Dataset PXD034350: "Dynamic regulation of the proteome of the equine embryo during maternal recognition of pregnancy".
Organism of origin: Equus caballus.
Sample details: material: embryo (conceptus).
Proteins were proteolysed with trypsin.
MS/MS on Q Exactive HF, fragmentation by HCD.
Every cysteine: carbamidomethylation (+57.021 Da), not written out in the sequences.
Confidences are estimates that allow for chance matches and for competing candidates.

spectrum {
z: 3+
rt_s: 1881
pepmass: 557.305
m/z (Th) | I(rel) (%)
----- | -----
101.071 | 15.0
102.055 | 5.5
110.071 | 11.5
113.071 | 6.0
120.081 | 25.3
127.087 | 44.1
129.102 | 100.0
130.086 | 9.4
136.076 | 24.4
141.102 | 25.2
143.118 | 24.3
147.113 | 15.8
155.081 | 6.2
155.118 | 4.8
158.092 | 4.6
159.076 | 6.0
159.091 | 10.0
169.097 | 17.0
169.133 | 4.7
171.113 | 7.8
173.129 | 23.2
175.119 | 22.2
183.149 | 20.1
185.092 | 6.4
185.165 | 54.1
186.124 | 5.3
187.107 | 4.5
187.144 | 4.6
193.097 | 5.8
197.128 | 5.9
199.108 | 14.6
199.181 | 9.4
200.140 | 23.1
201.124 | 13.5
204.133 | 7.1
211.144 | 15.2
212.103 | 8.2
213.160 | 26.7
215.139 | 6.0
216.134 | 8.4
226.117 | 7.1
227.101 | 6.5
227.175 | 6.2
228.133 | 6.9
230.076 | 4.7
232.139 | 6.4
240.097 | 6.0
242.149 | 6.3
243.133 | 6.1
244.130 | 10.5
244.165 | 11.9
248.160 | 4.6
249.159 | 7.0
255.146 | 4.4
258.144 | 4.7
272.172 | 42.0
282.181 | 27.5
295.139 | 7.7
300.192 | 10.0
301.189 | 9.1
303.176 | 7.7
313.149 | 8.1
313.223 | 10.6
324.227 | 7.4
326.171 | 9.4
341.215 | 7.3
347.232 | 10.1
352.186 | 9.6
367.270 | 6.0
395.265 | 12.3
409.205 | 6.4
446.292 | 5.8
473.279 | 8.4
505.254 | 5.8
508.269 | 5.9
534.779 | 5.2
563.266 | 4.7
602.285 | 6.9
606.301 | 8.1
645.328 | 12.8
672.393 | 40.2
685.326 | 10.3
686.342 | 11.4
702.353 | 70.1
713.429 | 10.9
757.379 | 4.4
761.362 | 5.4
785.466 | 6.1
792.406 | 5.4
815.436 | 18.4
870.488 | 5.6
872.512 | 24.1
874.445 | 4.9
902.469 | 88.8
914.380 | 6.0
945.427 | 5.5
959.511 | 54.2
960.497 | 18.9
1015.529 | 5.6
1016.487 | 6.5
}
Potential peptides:
#1 APIIIEQTTPTEQTK (0.90)
Chemical formula: C73H124N18O26
Calculated mass: 1668.8934 Da
Bonds covered: 8 of 14
Protein's organism: Equus caballus
Assignments: 101.071 is imm(Q); 102.055 is imm(E); 129.102 is y1-H2O; 130.086 is y1-NH3; 141.102 is a2; 147.113 is y1; 169.097 is b2; 244.130 is y4-H2O++; 248.160 is y2; 282.181 is b3; 352.186 is y6++; 367.270 is a4; 395.265 is b4; 505.254 is y4; 606.301 is y5; 686.342 is y6-NH3; 1016.487 is y9-NH3